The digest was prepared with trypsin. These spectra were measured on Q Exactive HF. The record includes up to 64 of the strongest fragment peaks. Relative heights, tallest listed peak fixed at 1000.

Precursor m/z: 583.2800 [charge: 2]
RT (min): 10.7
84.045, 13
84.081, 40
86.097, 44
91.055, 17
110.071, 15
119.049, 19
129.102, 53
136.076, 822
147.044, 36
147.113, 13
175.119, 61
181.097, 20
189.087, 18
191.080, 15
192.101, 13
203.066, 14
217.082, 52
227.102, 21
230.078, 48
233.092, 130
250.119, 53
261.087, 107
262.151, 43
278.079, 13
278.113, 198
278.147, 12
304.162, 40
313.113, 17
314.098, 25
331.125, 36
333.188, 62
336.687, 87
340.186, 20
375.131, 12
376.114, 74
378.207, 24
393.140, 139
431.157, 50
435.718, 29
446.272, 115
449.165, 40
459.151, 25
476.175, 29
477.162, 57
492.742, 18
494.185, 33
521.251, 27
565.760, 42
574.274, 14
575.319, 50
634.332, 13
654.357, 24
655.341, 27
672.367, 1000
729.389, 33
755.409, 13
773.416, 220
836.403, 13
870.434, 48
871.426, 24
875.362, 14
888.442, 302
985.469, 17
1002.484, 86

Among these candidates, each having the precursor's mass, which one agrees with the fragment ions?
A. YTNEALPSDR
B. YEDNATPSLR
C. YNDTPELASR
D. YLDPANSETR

Select C (YNDTPELASR). In terms of matched b and y ions, the counts are 2 for A, 2 for B, 13 for C and 2 for D.

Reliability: 99%
Ion assignments:
immonium E-H2O	84.05
immonium L/I	86.10
immonium Y	136.08
y1	175.12
internal-DT-CO	189.09
internal-DT	217.08
internal-PE	227.10
internal-ND	230.08
a2	250.12
b2-NH3	261.09
y2	262.15
b2	278.11
internal-NDT-H2O	313.11
internal-NDT	331.13
y3	333.19
y6^2	336.69
internal-PEL	340.19
b3-H2O	375.13
b3-NH3	376.11
y7-H2O^2	378.21
b3	393.14
y8-H2O^2	435.72
y4	446.27
b4-H2O	476.18
b4-NH3	477.16
y9-H2O^2	492.74
b4	494.19
precursor-H2O^2	574.27
y5	575.32
y6-H2O	654.36
y6-NH3	655.34
y6	672.37
y7-H2O	755.41
y7	773.42
y8-H2O	870.43
y8	888.44
y9	1002.48